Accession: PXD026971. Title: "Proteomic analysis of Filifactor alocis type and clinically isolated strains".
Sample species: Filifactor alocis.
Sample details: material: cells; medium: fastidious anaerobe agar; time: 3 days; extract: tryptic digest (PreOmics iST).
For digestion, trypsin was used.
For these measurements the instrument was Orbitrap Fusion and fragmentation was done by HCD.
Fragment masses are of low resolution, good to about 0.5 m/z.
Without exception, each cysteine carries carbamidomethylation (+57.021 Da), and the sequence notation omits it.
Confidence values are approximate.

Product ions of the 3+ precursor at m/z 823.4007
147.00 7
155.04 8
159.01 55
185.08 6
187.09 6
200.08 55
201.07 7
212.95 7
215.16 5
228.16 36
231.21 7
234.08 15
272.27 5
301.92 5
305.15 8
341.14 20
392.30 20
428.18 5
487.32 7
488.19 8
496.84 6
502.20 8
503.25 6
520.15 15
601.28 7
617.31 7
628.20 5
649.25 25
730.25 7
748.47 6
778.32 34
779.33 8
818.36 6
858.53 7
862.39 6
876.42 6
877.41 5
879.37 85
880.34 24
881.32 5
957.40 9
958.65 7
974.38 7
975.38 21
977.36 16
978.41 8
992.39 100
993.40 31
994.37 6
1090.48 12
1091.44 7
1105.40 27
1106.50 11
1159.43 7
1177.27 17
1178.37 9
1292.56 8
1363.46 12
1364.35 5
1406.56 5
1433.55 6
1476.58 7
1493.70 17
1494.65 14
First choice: NILSSMTEVSDWIITEEQSASK
Confidence: 0.99
Mods: none; Calculated mass: 2467.1788 Da; Intensity explained: 77%; Bonds covered: 18 of 21; Protein: Modulator of DNA gyrase family protein (HMPREF0389_01309, D6GT71); Location: 7-28; Species: Filifactor alocis; Precursor neutral mass: 2467.180 Da; Residues the ladder does not order: M6-E8, D11-W12
What each peak is: [(147.00, "y1"), (234.08, "y2"), (305.15, "y3"), (392.30, "y4"), (520.15, "y5"), (649.25, "y6"), (778.32, "y7"), (879.37, "y8"), (992.39, "y9"), (496.84, "y9 2+"), (1105.40, "y10"), (1406.56, "y12"), (1493.70, "y13"), (977.36, "y17 2+"), (1177.27, "y21 2+"), (228.16, "b2"), (341.14, "b3"), (428.18, "b4"), (876.42, "b8"), (1363.46, "b12"), (502.20, "y5-H2O"), (862.39, "y8-NH3"), (974.38, "y9-H2O"), (628.20, "b6-H2O"), (957.40, "b9-H2O"), (1159.43, "b11-H2O"), (200.08, "a2"), (159.01, "imm W"), (779.33, "y7 M+1"), (880.34, "y8 M+1"), (993.40, "y9 M+1"), (1106.50, "y10 M+1"), (1364.35, "b12 M+1"), (1494.65, "y13 M+1")]